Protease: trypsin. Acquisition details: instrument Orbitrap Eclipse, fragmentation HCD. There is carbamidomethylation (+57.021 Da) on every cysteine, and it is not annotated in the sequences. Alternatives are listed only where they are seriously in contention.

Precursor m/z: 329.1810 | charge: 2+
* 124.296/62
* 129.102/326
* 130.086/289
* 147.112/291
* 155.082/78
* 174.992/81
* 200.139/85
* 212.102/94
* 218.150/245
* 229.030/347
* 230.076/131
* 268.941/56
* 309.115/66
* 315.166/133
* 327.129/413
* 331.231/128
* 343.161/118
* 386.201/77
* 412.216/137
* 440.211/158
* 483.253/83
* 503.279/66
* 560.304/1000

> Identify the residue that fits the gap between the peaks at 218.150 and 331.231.
The two peaks differ by 113.081; this matches leucine or isoleucine (L/I), residue mass 113.084.

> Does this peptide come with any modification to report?
No, nothing to report.

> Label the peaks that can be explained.
147.11 y1 +K | 218.15 y2 +A | 331.23 y3 +L | 503.28 y5 +GD | 560.30 y6 +G | 155.08 b2 +PG | 212.10 b3 +G | 327.13 b4 +D | 440.21 b5 +L | 129.10 y1-H2O | 130.09 y1-NH3 | 200.14 y2-H2O | 309.12 b4-H2O | 412.22 a5 | 230.08 int(GGD) | 343.16 int(GGDL)

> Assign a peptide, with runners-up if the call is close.
PGGDLAK
ID confidence: 99%

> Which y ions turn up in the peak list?
y1, y2, y3, y5 and y6.

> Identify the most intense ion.
m/z 560.304 corresponds to y6, i.e. the last 6 residues (GGDLAK), charge 1+.